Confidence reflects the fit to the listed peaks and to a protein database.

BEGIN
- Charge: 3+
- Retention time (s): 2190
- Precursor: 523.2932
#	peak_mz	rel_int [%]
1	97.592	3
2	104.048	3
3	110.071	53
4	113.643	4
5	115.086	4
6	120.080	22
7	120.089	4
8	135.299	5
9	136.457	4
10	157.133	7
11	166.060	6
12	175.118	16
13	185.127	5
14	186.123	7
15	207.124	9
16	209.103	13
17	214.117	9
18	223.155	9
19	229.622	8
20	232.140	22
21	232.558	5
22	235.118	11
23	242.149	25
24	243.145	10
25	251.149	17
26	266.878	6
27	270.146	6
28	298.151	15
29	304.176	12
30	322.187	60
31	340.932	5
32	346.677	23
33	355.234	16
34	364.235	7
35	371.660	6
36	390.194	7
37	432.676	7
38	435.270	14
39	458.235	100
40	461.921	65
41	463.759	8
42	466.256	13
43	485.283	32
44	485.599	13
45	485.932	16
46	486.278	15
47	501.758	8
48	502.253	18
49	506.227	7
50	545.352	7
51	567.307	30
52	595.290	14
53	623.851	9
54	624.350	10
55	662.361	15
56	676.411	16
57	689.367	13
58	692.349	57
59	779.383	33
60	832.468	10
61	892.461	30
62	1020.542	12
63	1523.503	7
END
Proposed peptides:
1. LAHLLQLSPHPEGR (prob. 99%)
Modified residues: none | Elemental formula: C70H114N22O19 | Calculated monoisotopic mass: 1566.8631 Da | Intensity explained: 75% | Cleavages seen: 11 of 13 | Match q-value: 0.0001 | Measured neutral mass: 1566.858 Da
Fragment assignments: 458.235 [y4], 461.921 [y12^3], 322.187 [b3], 692.349 [y6], 110.071 [Imm-H], 779.383 [y7], 892.461 [y8], 567.307 [y10^2], 242.149 [LQ internal], 346.677 [y6^2], 232.140 [y2], 502.253 [y9-17^2], 251.149 [HL internal], 485.932 [y13^3 13C], 676.411 [b6], 355.234 [LLQ internal], 175.118 [y1], 298.151 [y5^2], 435.270 [b4], 595.290 [y5], 485.599 [y13^3], 209.103 [AH internal], 304.176 [b3-18], 235.118 [PH internal], 624.350 [y11^2 13C], 207.124 [PH-28 internal], 623.851 [y11^2], 223.155 [HL-28 internal], 501.758 [y9-18^2], 229.622 [y4^2], 364.235 [HLL internal], 390.194 [y7^2], 157.133 [a2], 185.127 [b2]

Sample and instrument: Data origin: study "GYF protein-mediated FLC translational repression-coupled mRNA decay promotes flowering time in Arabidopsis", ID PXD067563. Organism: Arabidopsis thaliana. Conditions of this sample: material: seedlings; time: 1 week old; genotype: wild type; treatment: GFP-Trap pull-down; extract: GFP-Trap immunoprecipitate, on-bead digest. The digestion used trypsin. The peptide ions were fragmented by HCD; the mass spectrometer was Orbitrap Eclipse.